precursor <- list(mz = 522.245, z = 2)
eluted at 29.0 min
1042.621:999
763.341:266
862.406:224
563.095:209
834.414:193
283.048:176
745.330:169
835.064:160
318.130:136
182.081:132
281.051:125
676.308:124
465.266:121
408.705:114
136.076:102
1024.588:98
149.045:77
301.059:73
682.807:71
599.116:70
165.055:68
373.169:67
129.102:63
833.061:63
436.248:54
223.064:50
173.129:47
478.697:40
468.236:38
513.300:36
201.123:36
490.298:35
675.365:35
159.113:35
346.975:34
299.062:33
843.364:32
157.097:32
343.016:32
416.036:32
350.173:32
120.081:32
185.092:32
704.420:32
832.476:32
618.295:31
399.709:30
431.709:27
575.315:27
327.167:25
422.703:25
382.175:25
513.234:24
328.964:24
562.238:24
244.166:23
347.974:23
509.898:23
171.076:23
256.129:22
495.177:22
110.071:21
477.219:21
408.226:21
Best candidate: TVRDGM(ox)SVY [very likely, 95%]
Mods: oxidation on M6; Theoretical neutral mass: 1042.4753 Da; Backbone bonds with an ion: 4 of 8; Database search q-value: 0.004; Species: Homo sapiens
Annotated peaks:
  136.076 imm(Y)
  173.129 a2
  182.081 y1
  201.123 b2
  350.173 y3-H2O
  373.169 b7-H2O++
  382.175 b7++
  422.703 b8-H2O++
  431.709 b8++
  513.234 precursor-H2O++
  676.308 b6
  745.330 b7-H2O
  763.341 b7
  834.414 a8
  843.364 y7
  862.406 b8

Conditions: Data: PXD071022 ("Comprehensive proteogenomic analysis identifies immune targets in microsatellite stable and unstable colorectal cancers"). The origin of the sample is Homo sapiens. Recorded for this sample: material: primary tumor tissue (colon); clinical group: colorectal adenocarcinoma; extract: HLA class I peptides (W6/32 immunoprecipitation). The peptides went into the measurement without being digested by a protease. Instrument = Orbitrap Ascend.